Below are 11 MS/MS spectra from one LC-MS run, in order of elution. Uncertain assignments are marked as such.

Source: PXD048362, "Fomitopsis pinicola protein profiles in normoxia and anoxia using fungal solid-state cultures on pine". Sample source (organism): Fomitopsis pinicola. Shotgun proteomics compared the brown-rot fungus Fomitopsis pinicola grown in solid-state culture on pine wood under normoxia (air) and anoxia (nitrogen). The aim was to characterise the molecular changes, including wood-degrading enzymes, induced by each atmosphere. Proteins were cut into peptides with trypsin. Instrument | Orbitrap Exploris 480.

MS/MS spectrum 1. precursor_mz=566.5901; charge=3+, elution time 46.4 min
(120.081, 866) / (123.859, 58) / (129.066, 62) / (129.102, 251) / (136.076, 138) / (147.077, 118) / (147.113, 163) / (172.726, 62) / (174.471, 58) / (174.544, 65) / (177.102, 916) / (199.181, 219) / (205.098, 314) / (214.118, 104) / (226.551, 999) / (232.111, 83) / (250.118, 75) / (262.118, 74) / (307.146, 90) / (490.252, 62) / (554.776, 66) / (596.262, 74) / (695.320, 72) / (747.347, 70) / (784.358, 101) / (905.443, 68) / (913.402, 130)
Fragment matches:
| m/z | ion |
|---|---|
| 147.113 | y1 |
| 784.358 | y7 |
| 913.402 | y8 |
| 205.098 | b2 |
| 262.118 | b3 |
| 129.102 | y1-H2O |
| 177.102 | a2 |
| 214.118 | VN internal |
| 120.081 | immonium F |
| 136.076 | immonium Y |
Candidates: {"GFGFVNYEAHDDAQK": "fairly high, 90%"}

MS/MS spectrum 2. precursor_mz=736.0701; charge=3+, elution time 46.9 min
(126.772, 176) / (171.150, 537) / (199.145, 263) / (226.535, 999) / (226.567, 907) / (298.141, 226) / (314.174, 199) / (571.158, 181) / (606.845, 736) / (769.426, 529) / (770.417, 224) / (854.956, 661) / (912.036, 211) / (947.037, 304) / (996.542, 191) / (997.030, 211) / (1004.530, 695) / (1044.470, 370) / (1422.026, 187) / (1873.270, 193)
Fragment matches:
| m/z | ion |
|---|---|
| 606.845 | y11++ |
| 769.426 | y14++ |
| 854.956 | y16++ |
| 947.037 | y18++ |
| 1004.530 | y19++ |
| 199.145 | b2 |
| 314.174 | b3 |
| 171.150 | a2 |
Candidates: {"VVDALGNPIDGKGPINVSERR": "fairly high, 90%"}

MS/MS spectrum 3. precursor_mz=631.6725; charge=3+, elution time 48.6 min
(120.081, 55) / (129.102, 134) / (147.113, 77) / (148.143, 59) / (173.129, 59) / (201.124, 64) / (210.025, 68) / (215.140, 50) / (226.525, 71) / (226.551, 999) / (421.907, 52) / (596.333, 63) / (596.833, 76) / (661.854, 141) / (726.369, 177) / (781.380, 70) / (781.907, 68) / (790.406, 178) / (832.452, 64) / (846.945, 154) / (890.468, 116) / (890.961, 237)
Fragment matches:
| m/z | ion |
|---|---|
| 596.333 | y11++ |
| 661.854 | y12++ |
| 726.369 | y13++ |
| 790.406 | y14++ |
| 846.945 | y15++ |
| 890.468 | y16++ |
| 201.124 | b2 |
| 173.129 | a2 |
| 596.833 | y11++ iso1 |
Candidates: {"ISIQEMPERAPAGQLPR": "fairly high, 90%"}

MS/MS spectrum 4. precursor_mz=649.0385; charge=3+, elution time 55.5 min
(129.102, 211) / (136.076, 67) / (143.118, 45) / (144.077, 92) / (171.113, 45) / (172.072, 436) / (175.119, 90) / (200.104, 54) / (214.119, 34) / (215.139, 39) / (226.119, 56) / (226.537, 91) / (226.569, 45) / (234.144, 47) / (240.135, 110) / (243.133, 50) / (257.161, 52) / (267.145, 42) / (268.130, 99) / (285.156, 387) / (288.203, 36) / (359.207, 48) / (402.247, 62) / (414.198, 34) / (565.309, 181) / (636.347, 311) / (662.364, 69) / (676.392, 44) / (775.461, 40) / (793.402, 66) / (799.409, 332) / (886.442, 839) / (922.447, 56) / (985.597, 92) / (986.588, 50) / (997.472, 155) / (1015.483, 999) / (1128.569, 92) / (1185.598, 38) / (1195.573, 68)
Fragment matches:
| m/z | ion |
|---|---|
| 234.144 | y2 |
| 676.392 | y6 |
| 775.461 | y7 |
| 985.597 | y9 |
| 200.104 | b2 |
| 129.102 | y1-H2O |
Candidates: {"AQKVEFEKPLVLLSESK": "fairly high, 90%"}

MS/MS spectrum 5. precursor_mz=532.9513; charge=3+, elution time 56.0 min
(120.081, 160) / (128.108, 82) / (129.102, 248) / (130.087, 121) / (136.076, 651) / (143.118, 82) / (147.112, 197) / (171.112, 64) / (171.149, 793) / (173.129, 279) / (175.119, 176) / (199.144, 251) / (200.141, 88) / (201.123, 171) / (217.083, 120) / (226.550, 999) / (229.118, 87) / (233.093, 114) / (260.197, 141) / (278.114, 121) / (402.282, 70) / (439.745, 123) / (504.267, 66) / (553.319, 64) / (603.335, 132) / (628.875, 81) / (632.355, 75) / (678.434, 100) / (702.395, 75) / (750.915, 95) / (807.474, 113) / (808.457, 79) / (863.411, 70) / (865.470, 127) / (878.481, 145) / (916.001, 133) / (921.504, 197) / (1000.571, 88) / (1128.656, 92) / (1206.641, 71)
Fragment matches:
| m/z | ion |
|---|---|
| 175.119 | y1 |
| 402.282 | y3 |
| 678.434 | y5 |
| 807.474 | y6 |
| 921.504 | y7 |
| 1206.641 | y10 |
| 278.114 | b2 |
| 136.076 | immonium Y |
Candidates: {"YNIDAVNEYIVKR": "high, 99%"}

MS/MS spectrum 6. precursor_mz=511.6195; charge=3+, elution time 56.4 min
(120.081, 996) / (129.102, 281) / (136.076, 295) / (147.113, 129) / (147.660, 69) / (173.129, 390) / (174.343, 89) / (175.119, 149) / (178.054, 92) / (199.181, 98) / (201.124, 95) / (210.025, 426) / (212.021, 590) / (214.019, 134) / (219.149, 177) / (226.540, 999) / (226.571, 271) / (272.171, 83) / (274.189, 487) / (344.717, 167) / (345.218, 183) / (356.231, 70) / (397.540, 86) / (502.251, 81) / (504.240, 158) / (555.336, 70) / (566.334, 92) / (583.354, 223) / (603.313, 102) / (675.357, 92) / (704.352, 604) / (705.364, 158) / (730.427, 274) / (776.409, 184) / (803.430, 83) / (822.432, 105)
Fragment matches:
| m/z | ion |
|---|---|
| 175.119 | y1 |
| 274.189 | y2 |
| 504.240 | y4 |
| 603.313 | y5 |
| 704.352 | y6 |
| 803.430 | y7 |
| 356.231 | b4 |
| 583.354 | b6 |
| 730.427 | b7 |
| 566.334 | b6-NH3 |
| 120.081 | immonium F |
Candidates: {"KGVAINFVTVDDVR": "high, 99%"}

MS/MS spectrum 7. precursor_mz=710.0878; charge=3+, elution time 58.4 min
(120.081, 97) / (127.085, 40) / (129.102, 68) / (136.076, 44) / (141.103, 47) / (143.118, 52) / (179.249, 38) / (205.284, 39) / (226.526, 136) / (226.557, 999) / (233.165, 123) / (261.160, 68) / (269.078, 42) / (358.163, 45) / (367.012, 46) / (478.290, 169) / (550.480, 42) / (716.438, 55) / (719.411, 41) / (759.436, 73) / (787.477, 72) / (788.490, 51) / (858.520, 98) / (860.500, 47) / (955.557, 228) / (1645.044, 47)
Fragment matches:
| m/z | ion |
|---|---|
| 716.438 | y6 |
| 787.477 | y7 |
| 858.520 | y8 |
| 955.557 | y9 |
| 478.290 | y9++ |
| 261.160 | b2 |
| 759.436 | b7 |
| 129.102 | y1-H2O |
| 233.165 | a2 |
| 120.081 | immonium F |
Candidates: {"FIVGKDVILSTPAASNVIRK": "fairly high, 90%"}

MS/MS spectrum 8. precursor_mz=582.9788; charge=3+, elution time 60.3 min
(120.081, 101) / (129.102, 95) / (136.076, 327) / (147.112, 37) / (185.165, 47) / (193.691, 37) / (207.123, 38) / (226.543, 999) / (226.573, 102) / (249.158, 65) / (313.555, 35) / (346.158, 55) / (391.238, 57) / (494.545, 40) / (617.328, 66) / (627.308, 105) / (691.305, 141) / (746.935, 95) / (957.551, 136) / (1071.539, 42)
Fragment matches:
| m/z | ion |
|---|---|
| 147.112 | y1 |
| 691.305 | y6 |
| 346.158 | y6++ |
| 957.551 | b8 |
| 129.102 | y1-H2O |
| 627.308 | y6-CH4SO |
| 185.165 | a2 |
| 120.081 | immonium F |
Candidates: {"VLIRVDFNVPM(+15.99)QDGK": "low, 60%"}

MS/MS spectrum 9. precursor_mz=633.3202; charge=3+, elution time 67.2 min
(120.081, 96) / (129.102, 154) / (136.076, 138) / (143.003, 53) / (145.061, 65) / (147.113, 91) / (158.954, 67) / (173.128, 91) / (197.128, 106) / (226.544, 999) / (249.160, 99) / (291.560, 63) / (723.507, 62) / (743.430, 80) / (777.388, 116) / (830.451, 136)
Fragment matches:
| m/z | ion |
|---|---|
| 743.430 | y6 |
| 830.451 | y7 |
| 777.388 | y14++ |
| 145.061 | b2 |
Candidates: {"GSSLDGVDSLHSIVQMPR": "low, 60%"}

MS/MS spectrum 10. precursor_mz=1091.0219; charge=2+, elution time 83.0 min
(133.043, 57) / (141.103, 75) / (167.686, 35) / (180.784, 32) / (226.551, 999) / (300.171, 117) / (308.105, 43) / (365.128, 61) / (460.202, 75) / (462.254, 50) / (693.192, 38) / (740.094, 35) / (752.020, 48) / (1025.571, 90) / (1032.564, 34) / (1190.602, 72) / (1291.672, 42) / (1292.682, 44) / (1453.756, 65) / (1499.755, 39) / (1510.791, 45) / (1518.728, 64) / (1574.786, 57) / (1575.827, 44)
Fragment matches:
| m/z | ion |
|---|---|
| 462.254 | y4 |
| 1190.602 | y11 |
| 1291.672 | y12 |
| 1574.786 | y15 |
| 300.171 | b2 |
| 460.202 | b3 |
| 1025.571 | y10-CH4SO |
| 1453.756 | y14-CH4SO |
| 1499.755 | y14-H2O |
| 133.043 | immonium C(cam) |
| 1292.682 | y12 iso1 |
Candidates: {"IWC(+57.02)FGPETTGPNM(+15.99)LVDVTK": "fairly high, 90%"}

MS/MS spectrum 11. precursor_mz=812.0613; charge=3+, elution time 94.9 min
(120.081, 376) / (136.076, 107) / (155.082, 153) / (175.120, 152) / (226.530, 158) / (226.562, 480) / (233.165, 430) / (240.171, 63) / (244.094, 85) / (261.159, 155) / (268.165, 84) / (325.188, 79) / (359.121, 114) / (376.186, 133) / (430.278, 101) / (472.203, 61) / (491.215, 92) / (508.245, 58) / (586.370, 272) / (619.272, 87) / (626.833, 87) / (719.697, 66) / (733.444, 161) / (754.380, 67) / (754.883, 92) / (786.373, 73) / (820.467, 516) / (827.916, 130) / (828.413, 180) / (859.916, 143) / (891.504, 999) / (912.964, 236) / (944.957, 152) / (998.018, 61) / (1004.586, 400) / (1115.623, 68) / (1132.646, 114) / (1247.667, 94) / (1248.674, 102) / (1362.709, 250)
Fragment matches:
| m/z | ion |
|---|---|
| 175.120 | y1 |
| 626.833 | y11++ |
| 786.373 | y14++ |
| 859.916 | y15++ |
| 944.957 | y17++ |
| 754.380 | y14-CH4SO++ |
| 827.916 | y15-CH4SO++ |
| 912.964 | y17-CH4SO++ |
| 120.081 | immonium F |
| 136.076 | immonium Y |
| 754.883 | y14-CH4SO++ iso1 |
| 828.413 | y15-CH4SO++ iso1 |
Candidates: {"YDPGIGIFGM(+15.99)DFYVVMGRPGAR": "low, 55%"}